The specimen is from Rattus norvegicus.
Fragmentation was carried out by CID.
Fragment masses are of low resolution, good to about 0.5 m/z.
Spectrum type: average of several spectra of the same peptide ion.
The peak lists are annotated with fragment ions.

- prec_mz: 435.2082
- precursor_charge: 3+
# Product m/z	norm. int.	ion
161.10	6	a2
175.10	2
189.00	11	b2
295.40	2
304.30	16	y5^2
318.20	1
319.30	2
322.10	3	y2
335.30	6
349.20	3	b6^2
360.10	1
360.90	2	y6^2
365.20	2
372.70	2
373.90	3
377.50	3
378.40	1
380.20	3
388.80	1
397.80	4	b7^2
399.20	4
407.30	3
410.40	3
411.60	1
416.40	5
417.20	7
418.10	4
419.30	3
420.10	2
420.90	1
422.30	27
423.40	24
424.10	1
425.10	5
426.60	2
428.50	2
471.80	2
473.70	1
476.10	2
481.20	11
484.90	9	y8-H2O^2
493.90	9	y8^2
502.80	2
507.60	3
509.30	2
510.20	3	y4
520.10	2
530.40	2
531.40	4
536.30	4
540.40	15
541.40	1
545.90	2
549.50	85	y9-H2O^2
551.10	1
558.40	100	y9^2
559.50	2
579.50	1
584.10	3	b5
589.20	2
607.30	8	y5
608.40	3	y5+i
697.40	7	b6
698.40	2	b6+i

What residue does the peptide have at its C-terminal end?
That is arginine (R).

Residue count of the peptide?
11 residues.

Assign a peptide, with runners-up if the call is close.
GMEEHIPSTFR
Confidence: 0.99

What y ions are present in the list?
y2, y4, y5, y6, y8 and y9.

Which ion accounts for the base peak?
That's y9^2 at m/z 558.40, in other words the last 9 residues (EEHIPSTFR), charge 2+.

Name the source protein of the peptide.
N-acetyltransferase 8F1 (Nat8f1, Q9QXT4), residues 24 to 34.